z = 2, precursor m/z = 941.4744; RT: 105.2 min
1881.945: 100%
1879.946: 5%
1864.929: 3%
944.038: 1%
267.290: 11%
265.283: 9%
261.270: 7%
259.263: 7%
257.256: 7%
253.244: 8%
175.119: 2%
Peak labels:
m/z 175.119: y1
m/z 1881.945: precursor
Peptide call: (tmtpro)-NSGMNPIQTMTEVR
Probability: 60%

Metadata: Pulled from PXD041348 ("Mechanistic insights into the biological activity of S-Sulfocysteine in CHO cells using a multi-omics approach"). Species sampled: Cricetulus griseus. Recorded for this sample: run type: fraction series; strain: CHO-K1 GS; material: cells; extract: tryptic peptides, high pH reversed-phase fraction; fraction: fraction 3. The protease here was trypsin. Analysis was carried out on timsTOF Pro.